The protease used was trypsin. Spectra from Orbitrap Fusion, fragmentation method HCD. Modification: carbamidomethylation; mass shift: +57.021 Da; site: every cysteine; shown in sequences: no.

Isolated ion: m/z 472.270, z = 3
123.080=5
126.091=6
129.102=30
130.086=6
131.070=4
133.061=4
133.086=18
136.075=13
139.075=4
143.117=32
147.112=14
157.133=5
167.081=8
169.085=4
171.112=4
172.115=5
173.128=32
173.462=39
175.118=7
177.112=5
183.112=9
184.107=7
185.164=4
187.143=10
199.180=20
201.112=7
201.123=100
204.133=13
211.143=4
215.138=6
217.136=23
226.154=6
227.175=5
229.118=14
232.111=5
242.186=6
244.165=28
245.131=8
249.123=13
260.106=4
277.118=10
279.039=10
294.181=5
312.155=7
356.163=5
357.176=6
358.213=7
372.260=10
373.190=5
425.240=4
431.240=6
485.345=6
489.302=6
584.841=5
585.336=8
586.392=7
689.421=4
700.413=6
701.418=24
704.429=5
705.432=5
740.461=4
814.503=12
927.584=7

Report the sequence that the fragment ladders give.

Taking the precursor at m/z 472.270 with its charge of 3+, we get a neutral mass of 1413.788 Da.

Series: y; read from: C-terminus; start: water plus a proton (19.018):
y1 147.112: +128.094 = K
y2 244.165: +97.053 = P
y3 372.260: +128.095 = K
y4 485.345: +113.085 = L/I
y5 586.392: +101.047 = T
y6 701.418: +115.026 = D
y7 814.503: +113.085 = L/I
y8 927.584: +113.081 = L/I
From the last y ion to the whole peptide (MH+): 487.21 = unidentified residues

Here is the b series, read from the N-terminus and starting from a proton (1.007):
b2 229.118: +228.111 = tentatively D + L/I, or E + V, or M + P, order unknown
b3 357.176: +128.058 = Q

From b 357.176, y 927.584 and the neutral mass: 131.04 = M

So far the sequence reads <228.111>QMLLDTLKPK, with masses in place of the unread parts. L stands for leucine or isoleucine, which have the same mass.

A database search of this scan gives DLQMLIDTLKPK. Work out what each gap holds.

Gap 228.111 -> DL (228.111)
Calculated mass 1413.790 Da; observed 1413.788 Da.

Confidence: 99%
Ions assigned:
ion	m/z
y1-H2O	129.102
y1-NH3	130.086
y1	147.112
a2	201.123
y2-H2O	226.154
b2	229.118
y2	244.165
b3	357.176
int MLI	358.213
y3	372.260
int LQM	373.190
y4	485.345
y10-H2O 2+	584.841
y10-NH3 2+	585.336
y5	586.392
y6	701.418
y7	814.503
y8	927.584